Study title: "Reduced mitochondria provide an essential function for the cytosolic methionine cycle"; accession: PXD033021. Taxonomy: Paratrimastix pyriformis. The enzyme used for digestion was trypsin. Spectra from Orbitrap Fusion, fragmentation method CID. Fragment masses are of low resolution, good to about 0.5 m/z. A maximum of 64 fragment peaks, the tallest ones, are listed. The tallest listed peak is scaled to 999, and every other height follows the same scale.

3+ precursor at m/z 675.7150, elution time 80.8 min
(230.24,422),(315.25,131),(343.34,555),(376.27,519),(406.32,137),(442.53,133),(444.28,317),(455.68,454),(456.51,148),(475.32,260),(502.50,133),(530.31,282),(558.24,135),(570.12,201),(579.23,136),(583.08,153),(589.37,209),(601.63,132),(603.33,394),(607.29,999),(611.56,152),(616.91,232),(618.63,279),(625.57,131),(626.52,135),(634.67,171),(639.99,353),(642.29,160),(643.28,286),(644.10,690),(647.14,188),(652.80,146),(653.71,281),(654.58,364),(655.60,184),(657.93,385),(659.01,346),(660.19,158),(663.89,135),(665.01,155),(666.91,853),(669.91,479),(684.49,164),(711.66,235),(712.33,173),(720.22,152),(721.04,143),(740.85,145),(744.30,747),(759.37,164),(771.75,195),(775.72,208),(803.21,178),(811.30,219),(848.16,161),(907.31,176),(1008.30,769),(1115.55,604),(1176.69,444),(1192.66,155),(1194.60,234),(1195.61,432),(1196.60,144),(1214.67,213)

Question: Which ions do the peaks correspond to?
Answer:
y1 376.27
y5^2 406.32
y6^2 455.68
y2 475.32
b9^2 558.24
y9-18^2 589.37
y3 603.33
b12^2 712.33
b5 759.37
b9 1115.55
y9 1195.61
y9 iso1 1196.60
b10 1214.67

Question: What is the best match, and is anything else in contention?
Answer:
1. [TMT6plex]-AQMQAALGDVHAQVK[TMT6plex], probability 98%

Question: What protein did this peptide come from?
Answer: Phosphatidylinositol glycan anchor biosynthesis class U protein (PAPYR_446, A0ABQ8UVR3), residues 1784 to 1798.

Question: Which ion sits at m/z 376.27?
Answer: For m/z 376.27, the assignment is y1: the last residue (K), charge 1+.